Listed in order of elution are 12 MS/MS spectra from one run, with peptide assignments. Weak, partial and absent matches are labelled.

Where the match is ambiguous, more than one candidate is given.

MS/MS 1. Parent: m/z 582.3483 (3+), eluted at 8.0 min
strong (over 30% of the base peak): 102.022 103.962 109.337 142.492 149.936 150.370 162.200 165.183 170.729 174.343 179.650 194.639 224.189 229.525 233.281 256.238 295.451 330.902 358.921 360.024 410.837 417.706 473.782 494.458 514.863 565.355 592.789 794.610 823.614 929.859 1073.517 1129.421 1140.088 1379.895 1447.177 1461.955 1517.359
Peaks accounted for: no assignments
Proposed peptides: no reliable match

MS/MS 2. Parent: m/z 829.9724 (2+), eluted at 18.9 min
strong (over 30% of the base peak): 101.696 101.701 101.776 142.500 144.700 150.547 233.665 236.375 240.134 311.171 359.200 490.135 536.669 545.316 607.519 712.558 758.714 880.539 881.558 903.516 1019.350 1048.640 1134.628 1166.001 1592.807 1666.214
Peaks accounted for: no assignments
Proposed peptides: not identified

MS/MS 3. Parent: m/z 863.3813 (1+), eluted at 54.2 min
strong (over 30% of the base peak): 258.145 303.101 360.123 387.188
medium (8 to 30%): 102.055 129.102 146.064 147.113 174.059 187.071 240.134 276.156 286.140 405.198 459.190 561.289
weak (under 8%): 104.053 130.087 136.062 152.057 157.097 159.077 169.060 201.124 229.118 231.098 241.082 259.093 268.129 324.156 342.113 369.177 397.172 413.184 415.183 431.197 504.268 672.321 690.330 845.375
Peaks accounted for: 504.268 [y5]; 561.289 [y6 +G]; 690.330 [y7 +E]; 174.059 [b1 +[+42.0106]-M]; 303.101 [b2 +E]; 360.123 [b3 +G]; 286.140 [y3-H2O]; 672.321 [y7-H2O]; 146.064 [a1]; 845.375 [precursor-H2O]; 159.077 [EG-CO internal]; 169.060 [EG-H2O internal]; 187.071 [EG internal]; 201.124 [LS internal]; 240.134 [GLS-H2O internal]; 258.145 [GLS internal]; 387.188 [EGLS internal]; 102.055 [immonium E]; 104.053 [immonium M]
Proposed peptides:
1. [+42.0106]-MEGLSDVA - more likely than not

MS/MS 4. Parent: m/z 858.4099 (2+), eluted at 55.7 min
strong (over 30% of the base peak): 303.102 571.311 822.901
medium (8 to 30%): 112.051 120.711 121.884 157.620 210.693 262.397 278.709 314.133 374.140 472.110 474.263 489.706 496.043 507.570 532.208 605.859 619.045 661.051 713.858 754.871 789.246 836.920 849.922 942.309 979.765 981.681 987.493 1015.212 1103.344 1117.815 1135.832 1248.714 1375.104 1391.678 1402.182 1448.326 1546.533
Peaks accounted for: no assignments
Proposed peptides: unassigned

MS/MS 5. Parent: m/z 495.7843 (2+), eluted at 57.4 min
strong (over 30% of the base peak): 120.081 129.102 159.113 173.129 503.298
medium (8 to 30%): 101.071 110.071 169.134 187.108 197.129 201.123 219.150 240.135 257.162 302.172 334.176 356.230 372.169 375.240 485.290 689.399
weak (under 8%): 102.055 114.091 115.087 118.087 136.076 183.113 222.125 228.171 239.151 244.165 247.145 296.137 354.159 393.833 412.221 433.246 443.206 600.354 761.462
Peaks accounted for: 302.172 [y3 +PVS]; 187.108 [b2 +SV]; 334.176 [b3 +F]; 433.246 [b4 +V]; 689.399 [b6 +KQ]; 412.221 [y4-H2O]; 159.113 [a2]; 356.230 [VKQ internal]; 375.240 [FVK internal]; 503.298 [FVKQ internal]; 101.071 [immonium Q]; 120.081 [immonium F]
Proposed peptides:
1. SVFVKQPVS - about even

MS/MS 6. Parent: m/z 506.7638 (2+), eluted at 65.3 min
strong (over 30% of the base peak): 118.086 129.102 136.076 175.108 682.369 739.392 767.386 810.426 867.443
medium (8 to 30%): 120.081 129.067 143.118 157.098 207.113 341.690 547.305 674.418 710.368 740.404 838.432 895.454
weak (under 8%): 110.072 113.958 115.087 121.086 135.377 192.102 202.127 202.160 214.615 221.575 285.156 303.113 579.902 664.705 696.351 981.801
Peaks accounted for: no assignments
Proposed peptides: unidentified

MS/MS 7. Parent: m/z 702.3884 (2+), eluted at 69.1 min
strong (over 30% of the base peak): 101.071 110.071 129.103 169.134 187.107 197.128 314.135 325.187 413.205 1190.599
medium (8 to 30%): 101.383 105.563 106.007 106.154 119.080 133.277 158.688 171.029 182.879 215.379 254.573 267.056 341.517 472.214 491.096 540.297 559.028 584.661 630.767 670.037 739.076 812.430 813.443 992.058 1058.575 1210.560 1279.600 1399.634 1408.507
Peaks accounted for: no assignments
Proposed peptides: no reliable match

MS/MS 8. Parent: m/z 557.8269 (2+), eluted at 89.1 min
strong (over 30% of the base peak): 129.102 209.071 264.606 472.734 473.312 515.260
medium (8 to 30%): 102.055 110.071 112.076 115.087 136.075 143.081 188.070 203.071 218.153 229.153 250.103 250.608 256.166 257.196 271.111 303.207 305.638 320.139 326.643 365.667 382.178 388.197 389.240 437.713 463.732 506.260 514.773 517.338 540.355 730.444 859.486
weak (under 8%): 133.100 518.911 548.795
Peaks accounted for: 389.240 [y3 +KLE]; 517.338 [y4 +K]; 730.444 [y7 +AAA]; 859.486 [y8 +E]; 143.081 [b2 +AA]; 256.166 [b3 +I]; 115.087 [a2]; 102.055 [immonium E]
Proposed peptides:
1. AAIEAAAKKLE - highly likely
Modified residues: none | Molecular formula: C49H87N13O16 | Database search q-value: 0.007 | From protein: Talin-1 (TLN1, Q9Y490) | Order not shown by the fragments: K9-E11

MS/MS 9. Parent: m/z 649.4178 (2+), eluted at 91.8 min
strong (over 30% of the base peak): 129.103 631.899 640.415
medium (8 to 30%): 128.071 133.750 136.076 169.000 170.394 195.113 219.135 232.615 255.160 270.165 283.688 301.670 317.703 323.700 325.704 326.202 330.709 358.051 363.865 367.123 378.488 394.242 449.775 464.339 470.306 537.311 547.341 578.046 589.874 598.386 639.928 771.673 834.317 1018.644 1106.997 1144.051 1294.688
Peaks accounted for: no assignments
Proposed peptides: no reliable match

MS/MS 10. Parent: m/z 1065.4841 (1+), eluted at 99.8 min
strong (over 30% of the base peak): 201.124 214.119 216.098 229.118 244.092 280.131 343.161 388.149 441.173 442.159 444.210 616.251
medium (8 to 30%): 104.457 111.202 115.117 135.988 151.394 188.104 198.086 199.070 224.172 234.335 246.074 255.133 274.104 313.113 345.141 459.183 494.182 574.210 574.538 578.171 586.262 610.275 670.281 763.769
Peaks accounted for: 280.131 [y2 +NF]; 229.118 [b2 +DI]; 343.161 [b3 +N]; 444.210 [b4 +T]; 616.251 [b6 +DG]; 201.124 [a2]; 244.092 [DGA internal]; 274.104 [TDG internal]; 345.141 [TDGA internal]; 388.149 [NTDG internal]
Proposed peptides:
1. DINTDGAVNF - highly likely
Modified residues: none | Molecular formula: C45H68N12O18 | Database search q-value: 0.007 | From protein: Protein S100-A8 (S100A8, P05109) | Order not shown by the fragments: D1-I2, D5-G6, A7-V8, N9-F10

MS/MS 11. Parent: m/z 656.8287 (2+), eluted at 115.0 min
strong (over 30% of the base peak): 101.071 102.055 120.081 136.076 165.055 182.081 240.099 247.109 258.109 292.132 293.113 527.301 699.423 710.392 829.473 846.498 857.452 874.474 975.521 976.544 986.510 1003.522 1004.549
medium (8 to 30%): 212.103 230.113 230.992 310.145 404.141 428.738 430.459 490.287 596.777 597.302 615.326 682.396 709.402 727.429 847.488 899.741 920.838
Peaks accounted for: 182.081 [y1 +Y]; 310.145 [y2 +Q]; 258.109 [b2 +QE]; 527.301 [b4 +IR]; 874.474 [b7 +SLF]; 1003.522 [b8 +E]; 292.132 [y2-H2O]; 293.113 [y2-NH3]; 240.099 [b2-H2O]; 597.302 [b5-NH3]; 709.402 [b6-H2O]; 710.392 [b6-NH3]; 857.452 [b7-NH3]; 428.738 [b7-H2O++]; 986.510 [b8-NH3]; 101.071 [a1]; 230.113 [a2]; 102.055 [immonium E]; 120.081 [immonium F]; 136.076 [immonium Y]
Proposed peptides:
1. QEIRSLFEQY - highly likely
Modified residues: none | Molecular formula: C59H89N15O19 | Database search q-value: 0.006 | Order not shown by the fragments: Q1-E2, I3-R4, S5-F7

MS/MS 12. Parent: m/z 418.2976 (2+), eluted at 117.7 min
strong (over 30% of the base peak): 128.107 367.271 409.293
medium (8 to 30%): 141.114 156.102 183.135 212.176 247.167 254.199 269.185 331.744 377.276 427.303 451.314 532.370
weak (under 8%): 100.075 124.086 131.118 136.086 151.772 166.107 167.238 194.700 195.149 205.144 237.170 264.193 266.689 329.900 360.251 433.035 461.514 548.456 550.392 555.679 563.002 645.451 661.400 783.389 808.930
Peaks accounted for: no assignments
Proposed peptides: not identified

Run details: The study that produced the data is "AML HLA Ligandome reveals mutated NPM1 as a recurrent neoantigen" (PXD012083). The sample originates from Homo sapiens. The peptides were analyzed without enzymatic digestion. The experiment used HCD for fragmentation.